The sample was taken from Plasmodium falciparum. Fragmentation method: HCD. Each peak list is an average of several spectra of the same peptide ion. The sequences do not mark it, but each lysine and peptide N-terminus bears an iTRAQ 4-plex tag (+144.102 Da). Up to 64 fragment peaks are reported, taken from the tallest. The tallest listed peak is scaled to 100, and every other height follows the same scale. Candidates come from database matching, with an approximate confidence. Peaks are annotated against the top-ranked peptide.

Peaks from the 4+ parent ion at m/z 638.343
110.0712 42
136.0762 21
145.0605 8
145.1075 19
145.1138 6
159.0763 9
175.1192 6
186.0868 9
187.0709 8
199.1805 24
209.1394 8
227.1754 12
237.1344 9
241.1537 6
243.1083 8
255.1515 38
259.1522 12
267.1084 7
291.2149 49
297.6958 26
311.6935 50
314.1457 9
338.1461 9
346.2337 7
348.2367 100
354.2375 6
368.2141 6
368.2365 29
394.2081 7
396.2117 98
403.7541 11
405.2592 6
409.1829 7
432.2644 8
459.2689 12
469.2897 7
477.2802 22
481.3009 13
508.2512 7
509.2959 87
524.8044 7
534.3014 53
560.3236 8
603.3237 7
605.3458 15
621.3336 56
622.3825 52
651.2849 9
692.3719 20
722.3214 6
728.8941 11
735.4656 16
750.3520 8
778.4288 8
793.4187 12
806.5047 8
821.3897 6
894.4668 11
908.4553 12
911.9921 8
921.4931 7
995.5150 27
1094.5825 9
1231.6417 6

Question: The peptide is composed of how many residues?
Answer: The peptide is 23 residues long.

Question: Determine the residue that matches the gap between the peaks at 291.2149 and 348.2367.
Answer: The gap is 57.0218, which matches glycine (G), residue mass 57.0215.

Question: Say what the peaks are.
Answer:
- 291.2149: y1 +K
- 348.2367: y2 +G
- 477.2802: y3 +E
- 534.3014: y4 +G
- 621.3336: y5 +S
- 692.3719: y6 +A
- 793.4187: y7 +T
- 894.4668: y8 +T
- 995.5150: y9 +T
- 1094.5825: y10 +V
- 1231.6417: y11 +H
- 908.4553: y18²⁺
- 259.1522: b1 +N
- 396.2117: b2 +H
- 509.2959: b3 +I
- 255.1515: b3²⁺
- 622.3825: b4 +I
- 311.6935: b4²⁺
- 735.4656: b5 +L
- 368.2365: b5²⁺
- 806.5047: b6 +A
- 403.7541: b6²⁺
- 432.2644: b7²⁺ +G
- 524.8044: b9²⁺ +GQ
- 560.3236: b10²⁺ +A
- 728.8941: b13²⁺ +AEH
- 778.4288: b14²⁺ +V
- 459.2689: y3-H2O
- 603.3237: y5-H2O
- 921.4931: b17-NH3²⁺
- 368.2141: a2
- 481.3009: a3
- 145.0605: internal SG
- 159.0763: internal AS
- 186.0868: internal GQ
- 187.0709: internal GE
- 199.1805: internal II-CO
- 209.1394: internal HV-CO
- 227.1754: internal II
- 237.1344: internal HV
- 243.1083: internal GGQ
- 267.1084: internal EH
- 314.1457: internal AGGQ
- 338.1461: internal AEH
- 409.1829: internal AAEH
- 110.0712: imm. H
- 145.1075: cleaved tag

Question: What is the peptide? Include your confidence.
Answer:
1. NHIILAGGQAAEHVTTTASGEGK (confidence 0.99)

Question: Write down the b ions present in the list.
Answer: b1, b2, b3, b4, b5, b6, b7, b9, b10, b13 and b14.

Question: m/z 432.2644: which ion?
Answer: The ion b7²⁺ accounts for m/z 432.2644: the first 7 residues (NHIILAG), charge 2+.

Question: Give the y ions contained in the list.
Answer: y1, y2, y3, y4, y5, y6, y7, y8, y9, y10, y11 and y18.